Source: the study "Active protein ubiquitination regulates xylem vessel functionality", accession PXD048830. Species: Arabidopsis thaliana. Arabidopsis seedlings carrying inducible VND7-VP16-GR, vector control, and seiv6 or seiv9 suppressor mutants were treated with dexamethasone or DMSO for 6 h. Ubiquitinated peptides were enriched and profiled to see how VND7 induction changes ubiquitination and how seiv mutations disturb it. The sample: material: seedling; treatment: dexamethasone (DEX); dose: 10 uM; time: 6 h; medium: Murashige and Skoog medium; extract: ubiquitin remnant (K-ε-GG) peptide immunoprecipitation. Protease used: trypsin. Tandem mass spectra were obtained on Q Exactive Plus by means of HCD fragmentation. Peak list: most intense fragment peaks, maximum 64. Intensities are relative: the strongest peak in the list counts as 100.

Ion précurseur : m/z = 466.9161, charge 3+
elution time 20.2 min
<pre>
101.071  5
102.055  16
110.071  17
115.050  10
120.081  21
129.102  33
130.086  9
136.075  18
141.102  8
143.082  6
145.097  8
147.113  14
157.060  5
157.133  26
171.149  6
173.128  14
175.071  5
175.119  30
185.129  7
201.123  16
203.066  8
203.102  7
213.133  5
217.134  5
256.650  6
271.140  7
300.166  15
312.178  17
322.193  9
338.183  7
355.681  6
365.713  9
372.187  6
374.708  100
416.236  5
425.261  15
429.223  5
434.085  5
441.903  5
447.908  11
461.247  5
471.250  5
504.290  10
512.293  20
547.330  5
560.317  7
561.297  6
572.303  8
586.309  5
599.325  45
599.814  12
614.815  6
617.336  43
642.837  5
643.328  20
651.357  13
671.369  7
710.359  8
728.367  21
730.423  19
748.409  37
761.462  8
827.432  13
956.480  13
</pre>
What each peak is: [(102.055, "imm. E"), (110.071, "imm. H"), (173.128, "a2"), (175.119, "y1"), (201.123, "b2"), (213.133, "y3++"), (256.650, "y4++"), (300.166, "y5++"), (312.178, "y2"), (338.183, "internal SLH"), (355.681, "y6-H2O++"), (425.261, "y3"), (429.223, "y10+++"), (512.293, "y4"), (572.303, "b4"), (599.325, "y5"), (599.814, "y9++"), (643.328, "y10++"), (671.369, "b5"), (710.359, "y6-H2O"), (728.367, "y6"), (827.432, "y7"), (956.480, "y8")]
Candidates:
- LSK(gg)EVESSLHR (99%)
Modified residues: a diglycine remnant of ubiquitin on K3 | Molecular formula: C58H99N19O21 | Calculated mass: 1397.7263 Da | Precursor mass error: +0.1 ppm | Intensity explained: 39% | Bond coverage: 10 of 10 | Observed mass: 1397.726 Da